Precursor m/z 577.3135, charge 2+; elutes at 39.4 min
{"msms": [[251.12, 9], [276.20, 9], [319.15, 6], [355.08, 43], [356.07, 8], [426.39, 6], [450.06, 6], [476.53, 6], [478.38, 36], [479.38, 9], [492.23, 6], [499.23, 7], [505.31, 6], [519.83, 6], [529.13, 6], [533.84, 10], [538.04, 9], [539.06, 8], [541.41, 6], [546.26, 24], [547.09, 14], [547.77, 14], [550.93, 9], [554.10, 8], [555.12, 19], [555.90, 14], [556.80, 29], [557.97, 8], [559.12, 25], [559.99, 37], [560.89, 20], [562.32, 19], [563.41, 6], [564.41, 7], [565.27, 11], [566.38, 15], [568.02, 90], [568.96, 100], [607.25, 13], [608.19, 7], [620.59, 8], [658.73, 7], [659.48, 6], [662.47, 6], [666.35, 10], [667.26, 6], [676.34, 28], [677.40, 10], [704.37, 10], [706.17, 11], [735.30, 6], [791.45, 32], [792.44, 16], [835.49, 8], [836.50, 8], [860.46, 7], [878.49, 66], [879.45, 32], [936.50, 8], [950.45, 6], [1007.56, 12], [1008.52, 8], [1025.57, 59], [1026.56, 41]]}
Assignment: KFSPTDFLAK
Reliability: strong, 90%
Modifications: none; Formula: C55H84N12O15; Monoisotopic mass: 1152.6179 Da; Precursor mass error: -4.7 ppm; Explained intensity: 41%; Cleavages seen: 6 of 9; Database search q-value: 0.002; Protein's organism: Mus musculus; Measured neutral mass: 1152.612 Da; Order not fixed by the main ion series: P4-D6, F7-L8
Peak annotations: b2 = 276.20; y4 = 478.38; y4 M+1 = 479.38; precursor-H2O^2+ = 568.02; b6-NH3 = 659.48; b6 = 676.34; y7 = 791.45; y7 M+1 = 792.44; y8-H2O = 860.46; y8 = 878.49; y8 M+1 = 879.45; b8 = 936.50; b9 = 1007.56; y9 = 1025.57; y9 M+1 = 1026.56

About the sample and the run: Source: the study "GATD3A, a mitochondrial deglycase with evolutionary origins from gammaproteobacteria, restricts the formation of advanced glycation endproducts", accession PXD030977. Organism: Mus musculus. Heart mitochondria isolated by differential centrifugation, digitonin/NP-40 lysis, anti-FLAG magnetic bead IP with FLAG peptide elution, urea solubilisation, DTT/iodoacetamide, trypsin digestion, C18 ZipTip; nanoLC C18 50 cm, 60 min gradient, Orbitrap Fusion Lumos. Recorded for this sample: strain: C57BL/6J; material: heart left ventricle mitochondria; genotype: Gatd3a FLAG knock-in (homozygous); extract: anti-FLAG co-immunoprecipitation of GATD3A. The peptides come from proteins digested with trypsin. Acquisition: CID on Orbitrap Fusion Lumos. The fragment scans are low resolution (about ±0.5 m/z).